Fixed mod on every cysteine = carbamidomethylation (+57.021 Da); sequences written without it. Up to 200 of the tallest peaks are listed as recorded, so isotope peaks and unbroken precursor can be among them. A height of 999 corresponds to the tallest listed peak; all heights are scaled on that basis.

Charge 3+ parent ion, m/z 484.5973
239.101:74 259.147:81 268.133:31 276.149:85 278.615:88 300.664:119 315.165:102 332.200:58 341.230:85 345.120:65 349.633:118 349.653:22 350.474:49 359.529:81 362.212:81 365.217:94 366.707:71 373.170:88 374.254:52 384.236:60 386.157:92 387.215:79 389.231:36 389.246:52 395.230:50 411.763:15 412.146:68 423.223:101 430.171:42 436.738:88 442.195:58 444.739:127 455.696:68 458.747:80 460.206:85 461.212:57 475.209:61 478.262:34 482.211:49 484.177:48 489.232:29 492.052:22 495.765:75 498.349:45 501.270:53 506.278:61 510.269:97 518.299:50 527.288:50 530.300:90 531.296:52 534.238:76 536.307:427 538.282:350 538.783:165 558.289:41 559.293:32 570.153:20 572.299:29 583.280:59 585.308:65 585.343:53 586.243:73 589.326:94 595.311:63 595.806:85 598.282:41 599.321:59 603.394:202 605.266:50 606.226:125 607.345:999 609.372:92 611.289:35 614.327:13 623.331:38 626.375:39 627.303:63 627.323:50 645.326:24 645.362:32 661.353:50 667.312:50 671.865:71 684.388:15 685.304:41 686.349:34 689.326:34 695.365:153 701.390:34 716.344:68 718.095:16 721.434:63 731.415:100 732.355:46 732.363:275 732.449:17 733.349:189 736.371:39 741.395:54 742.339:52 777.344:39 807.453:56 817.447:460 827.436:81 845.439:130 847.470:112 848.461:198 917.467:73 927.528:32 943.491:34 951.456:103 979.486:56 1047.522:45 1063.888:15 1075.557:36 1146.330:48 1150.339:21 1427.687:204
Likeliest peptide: SGKKEDSIAFLEK
How sure: firm
Formula: C64H106N16O22 | Theoretical neutral mass: 1450.7668 Da | Precursor error: +2.3 ppm | Intensity explained: 31%
Annotation:
mz,ion
389.25,y3
536.31,y4
607.35,y5
807.45,y7
530.30,b5
645.33,b6
732.36,b7
845.44,b8
423.22,b8^2
458.75,b9^2
518.30,y4-H2O
589.33,y5-H2O
395.23,y7-H2O^2
645.36,y11-H2O^2
627.30,b6-H2O
827.44,b8-H2O
817.45,a8
332.20,int IAF
373.17,int KED
460.21,int KEDS
501.27,int KKED

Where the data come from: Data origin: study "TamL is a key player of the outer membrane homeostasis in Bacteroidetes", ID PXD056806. The origin of the sample is Flavobacterium johnsoniae. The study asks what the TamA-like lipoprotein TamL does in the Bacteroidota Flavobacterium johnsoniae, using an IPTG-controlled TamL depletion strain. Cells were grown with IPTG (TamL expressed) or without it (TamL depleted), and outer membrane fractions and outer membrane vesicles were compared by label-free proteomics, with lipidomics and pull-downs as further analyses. Protein cleavage by trypsin. The instrument used was timsTOF Pro.